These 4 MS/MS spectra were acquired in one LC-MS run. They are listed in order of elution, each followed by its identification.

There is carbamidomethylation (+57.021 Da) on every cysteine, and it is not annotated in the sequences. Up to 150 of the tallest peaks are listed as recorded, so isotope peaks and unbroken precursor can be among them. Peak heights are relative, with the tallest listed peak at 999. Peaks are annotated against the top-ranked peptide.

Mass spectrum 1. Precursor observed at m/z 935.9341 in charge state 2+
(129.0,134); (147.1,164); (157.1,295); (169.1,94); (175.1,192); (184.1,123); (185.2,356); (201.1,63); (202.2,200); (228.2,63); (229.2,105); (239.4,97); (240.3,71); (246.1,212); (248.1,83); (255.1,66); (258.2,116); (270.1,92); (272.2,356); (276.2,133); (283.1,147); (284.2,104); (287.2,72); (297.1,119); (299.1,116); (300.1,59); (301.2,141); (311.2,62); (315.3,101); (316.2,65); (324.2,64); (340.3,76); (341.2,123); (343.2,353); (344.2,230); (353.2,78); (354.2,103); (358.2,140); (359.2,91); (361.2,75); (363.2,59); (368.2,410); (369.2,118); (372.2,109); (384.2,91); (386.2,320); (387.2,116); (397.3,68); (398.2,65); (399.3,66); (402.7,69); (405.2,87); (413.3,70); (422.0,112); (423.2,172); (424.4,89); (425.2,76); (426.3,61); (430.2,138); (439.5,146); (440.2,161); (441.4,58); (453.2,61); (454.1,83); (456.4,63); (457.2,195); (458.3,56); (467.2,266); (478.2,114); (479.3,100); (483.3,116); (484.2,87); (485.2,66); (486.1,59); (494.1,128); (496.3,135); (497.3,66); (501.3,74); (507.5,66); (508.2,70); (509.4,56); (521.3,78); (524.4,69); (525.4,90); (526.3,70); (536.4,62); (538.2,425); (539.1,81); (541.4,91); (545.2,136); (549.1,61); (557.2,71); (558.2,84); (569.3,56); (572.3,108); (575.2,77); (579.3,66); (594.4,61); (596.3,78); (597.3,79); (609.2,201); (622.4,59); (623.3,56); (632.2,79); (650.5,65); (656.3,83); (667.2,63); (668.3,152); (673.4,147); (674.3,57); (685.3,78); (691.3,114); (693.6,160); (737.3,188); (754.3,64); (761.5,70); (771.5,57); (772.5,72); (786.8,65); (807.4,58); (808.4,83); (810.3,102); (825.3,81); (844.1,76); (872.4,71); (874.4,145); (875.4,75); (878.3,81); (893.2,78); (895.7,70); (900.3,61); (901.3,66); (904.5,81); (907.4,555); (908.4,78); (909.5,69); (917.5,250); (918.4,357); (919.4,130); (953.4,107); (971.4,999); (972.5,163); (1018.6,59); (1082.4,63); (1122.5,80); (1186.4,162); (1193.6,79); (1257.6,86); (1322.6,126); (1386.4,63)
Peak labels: y(8) 971.4 | b(4)-H2O 368.2 | b(2) 185.2 | b(4) 386.2 | a(2) 157.1 | b(5)-H2O 467.2 | y(5) 609.2 | a(5) 457.2 | y(6) 737.3 | y(3) 423.2 | y(1) 147.1 | y(8) 13C 972.5 | y(10) 1186.4 | b(7)-NH3 668.3 | y(7) 874.4 | a(4) 358.2 | y(1)-H2O 129.0 | y(2) 276.2 | y(4) 494.1 | b(3) 299.1 | b(4) 13C 387.2 | y(2)-H2O 258.2 | y(8)-H2O 953.4 | y(3)-H2O 405.2 | y(11) 1257.6 | b(6)-NH3 597.3 | b(7) 685.3 | b(6)-H2O 596.3 | y(7) 13C 875.4 | b(8) 772.5 | a(9) 872.4 | b(7)-H2O 667.2 | y(9)-NH3 1082.4
Leading candidate: ALNSVEASQPHQDAM[Oxidation]EK [0.99]
Modifications: oxidation on M15; Chemical formula: C76H123N23O30S; Calculated mass: 1869.8527 Da; Precursor mass error: +0.5 ppm; Backbone bonds with an ion: 14 of 16

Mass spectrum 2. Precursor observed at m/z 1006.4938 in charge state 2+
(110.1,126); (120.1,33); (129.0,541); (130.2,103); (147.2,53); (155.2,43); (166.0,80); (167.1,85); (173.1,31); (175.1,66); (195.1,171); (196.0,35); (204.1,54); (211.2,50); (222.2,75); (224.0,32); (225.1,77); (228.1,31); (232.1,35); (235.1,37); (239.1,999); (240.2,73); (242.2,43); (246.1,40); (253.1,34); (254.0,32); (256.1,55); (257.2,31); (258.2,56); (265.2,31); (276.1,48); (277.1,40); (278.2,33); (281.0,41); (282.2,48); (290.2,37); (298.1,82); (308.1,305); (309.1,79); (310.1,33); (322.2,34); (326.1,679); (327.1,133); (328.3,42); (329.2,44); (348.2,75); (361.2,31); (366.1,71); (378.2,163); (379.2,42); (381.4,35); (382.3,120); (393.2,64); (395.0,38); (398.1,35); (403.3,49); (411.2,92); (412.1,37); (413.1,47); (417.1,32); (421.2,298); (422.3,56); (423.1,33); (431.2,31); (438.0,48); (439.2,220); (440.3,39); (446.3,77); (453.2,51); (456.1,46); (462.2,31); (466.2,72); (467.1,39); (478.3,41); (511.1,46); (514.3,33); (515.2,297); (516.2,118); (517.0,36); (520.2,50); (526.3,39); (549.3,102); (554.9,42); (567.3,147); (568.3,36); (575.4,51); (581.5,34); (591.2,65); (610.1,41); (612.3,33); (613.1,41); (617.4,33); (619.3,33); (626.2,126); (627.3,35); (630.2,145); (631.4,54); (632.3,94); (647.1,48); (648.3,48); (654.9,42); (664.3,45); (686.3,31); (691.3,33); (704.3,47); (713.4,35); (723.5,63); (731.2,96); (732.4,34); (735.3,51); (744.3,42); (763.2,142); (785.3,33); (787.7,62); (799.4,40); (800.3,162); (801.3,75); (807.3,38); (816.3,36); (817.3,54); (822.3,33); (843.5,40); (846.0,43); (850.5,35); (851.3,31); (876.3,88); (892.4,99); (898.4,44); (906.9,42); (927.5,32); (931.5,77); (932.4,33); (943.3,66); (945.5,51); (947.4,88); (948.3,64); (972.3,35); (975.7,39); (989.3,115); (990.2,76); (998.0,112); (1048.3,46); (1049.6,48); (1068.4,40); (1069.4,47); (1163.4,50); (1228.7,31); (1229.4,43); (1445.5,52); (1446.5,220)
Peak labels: b(2) 239.1 | b(3) 326.1 | y(1)-H2O 129.0 | b(3)-H2O 308.1 | b(4)-H2O 421.2 | y(4) 515.2 | b(4) 439.2 | y(3) 378.2 | y(7) 800.3 | b(5) 567.3 | y(5) 630.2 | imm H 110.1 | y(4) 13C 516.2 | b(5)-H2O 549.3 | a(4) 411.2 | y(8) 947.4 | a(3) 298.1 | y(7) 13C 801.3 | y(8) 13C 948.3 | b(4)-H2O 13C 422.3 | y(1) 147.2 | a(2) 211.2 | b(6) 664.3 | y(3) 13C 379.2 | b(4) 13C 440.3 | b(5) 13C 568.3 | b(7) 850.5 | imm F 120.1
Leading candidate: THSLKPWNTFGIDHCAK [0.99]
Modifications: only the fixed ones; Chemical formula: C90H134N26O25S; Calculated mass: 2010.9734 Da; Precursor mass error: -0.2 ppm; Backbone bonds with an ion: 12 of 16

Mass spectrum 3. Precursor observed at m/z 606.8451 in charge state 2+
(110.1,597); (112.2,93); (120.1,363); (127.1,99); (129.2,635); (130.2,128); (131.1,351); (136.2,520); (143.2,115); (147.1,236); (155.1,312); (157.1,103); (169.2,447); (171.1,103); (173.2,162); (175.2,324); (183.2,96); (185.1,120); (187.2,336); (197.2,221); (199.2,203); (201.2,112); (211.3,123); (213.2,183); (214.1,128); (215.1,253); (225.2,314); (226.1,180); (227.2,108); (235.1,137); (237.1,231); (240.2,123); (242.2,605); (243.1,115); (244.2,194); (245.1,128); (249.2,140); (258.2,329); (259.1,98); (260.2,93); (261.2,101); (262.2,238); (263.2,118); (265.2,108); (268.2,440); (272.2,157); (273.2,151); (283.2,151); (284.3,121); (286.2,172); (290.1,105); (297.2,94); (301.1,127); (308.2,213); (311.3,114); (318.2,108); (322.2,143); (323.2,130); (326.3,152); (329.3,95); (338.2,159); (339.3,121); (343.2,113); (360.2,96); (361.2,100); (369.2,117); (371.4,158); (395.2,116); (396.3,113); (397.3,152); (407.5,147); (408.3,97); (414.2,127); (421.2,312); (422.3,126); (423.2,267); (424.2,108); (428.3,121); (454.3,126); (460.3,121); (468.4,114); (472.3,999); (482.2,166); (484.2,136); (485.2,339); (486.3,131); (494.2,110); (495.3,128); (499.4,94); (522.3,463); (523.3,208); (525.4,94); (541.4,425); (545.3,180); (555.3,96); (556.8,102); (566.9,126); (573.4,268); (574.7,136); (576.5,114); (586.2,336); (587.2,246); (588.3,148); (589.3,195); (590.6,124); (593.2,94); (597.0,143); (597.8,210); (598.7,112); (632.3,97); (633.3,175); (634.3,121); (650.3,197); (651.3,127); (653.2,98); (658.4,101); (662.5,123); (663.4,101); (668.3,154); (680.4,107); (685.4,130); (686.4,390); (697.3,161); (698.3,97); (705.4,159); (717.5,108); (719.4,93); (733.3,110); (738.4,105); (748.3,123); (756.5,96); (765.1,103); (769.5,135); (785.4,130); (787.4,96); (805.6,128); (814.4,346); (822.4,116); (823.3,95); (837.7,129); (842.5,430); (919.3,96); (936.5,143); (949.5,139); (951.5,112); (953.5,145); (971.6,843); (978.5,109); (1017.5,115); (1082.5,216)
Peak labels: y(4) 472.3 | y(9) 971.6 | b(2) 242.2 | y(8) 842.5 | y(6) 686.4 | b(2)-NH3 225.2 | y(5) 573.4 | y(2) 262.2 | y(1) 147.1 | prec-H2O²⁺ 597.8 | y(2)-H2O 244.2 | y(4)-H2O 454.3 | b(4) 428.3 | a(3) 343.2 | b(9) 951.5
Leading candidate: IQEGVLTPIDK [0.99]
Modifications: none; Chemical formula: C54H93N13O18; Calculated mass: 1211.6762 Da; Precursor mass error: -0.4 ppm; Backbone bonds with an ion: 8 of 10

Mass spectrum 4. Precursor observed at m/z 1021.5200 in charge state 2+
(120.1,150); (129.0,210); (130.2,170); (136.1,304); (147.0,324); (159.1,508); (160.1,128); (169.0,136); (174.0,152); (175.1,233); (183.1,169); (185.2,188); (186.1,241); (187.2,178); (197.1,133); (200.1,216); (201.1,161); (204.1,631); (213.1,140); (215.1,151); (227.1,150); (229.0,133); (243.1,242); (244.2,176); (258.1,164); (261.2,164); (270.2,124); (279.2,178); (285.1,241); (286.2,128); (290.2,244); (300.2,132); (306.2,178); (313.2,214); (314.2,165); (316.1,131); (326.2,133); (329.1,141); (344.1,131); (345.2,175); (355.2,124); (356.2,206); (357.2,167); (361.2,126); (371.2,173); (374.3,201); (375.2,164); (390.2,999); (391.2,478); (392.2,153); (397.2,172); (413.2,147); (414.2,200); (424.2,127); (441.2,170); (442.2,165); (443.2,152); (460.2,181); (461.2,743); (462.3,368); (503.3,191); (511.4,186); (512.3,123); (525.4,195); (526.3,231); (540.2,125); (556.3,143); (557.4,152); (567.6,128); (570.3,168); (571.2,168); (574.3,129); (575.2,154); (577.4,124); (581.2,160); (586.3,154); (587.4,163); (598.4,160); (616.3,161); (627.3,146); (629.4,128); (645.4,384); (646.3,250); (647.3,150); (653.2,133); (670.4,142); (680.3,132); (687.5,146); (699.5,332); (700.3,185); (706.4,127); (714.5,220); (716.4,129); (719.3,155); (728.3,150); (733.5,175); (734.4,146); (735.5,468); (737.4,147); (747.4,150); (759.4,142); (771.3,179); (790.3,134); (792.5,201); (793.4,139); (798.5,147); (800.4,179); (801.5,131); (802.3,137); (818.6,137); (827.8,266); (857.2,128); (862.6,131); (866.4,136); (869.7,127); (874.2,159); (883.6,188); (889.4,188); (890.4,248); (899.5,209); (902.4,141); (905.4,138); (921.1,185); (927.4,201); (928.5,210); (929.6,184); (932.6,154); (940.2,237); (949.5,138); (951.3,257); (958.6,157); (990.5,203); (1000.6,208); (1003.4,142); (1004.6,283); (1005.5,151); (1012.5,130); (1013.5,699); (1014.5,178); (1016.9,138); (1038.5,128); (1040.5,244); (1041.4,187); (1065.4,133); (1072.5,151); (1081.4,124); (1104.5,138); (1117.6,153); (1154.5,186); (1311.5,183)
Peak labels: y(3) 390.2 | y(4) 461.2 | y(2) 204.1 | imm W 159.1 | y(6) 645.4 | b(13)²⁺ 699.5 | y(1) 147.0 | imm Y 136.1 | b(10) 1040.5 | y(2)-H2O 186.1 | b(3) 200.1 | b(4) 313.2 | b(9) 927.4 | a(5) 414.2 | y(8) 889.4 | b(10) 13C 1041.4 | b(6) 570.3 | b(5) 442.2 | y(5)-H2O 556.3 | b(8) 790.3 | y(5) 574.3 | b(7)-NH3 716.4 | b(5)-H2O 424.2
Leading candidate: AAGLEQYGHLIEDAIAWGK [0.99]
Modifications: none; Chemical formula: C93H140N24O28; Calculated mass: 2041.0269 Da; Precursor mass error: -0.7 ppm; Backbone bonds with an ion: 14 of 18

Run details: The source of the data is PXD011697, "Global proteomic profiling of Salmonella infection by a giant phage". Source organism: Salmonella phage SPN3US. Sample details: material: cells; medium: M9CA medium with glucose. Proteins were cut into peptides with trypsin. For these measurements the instrument was Orbitrap Fusion Lumos. Fragment tolerance: 0.5 m/z.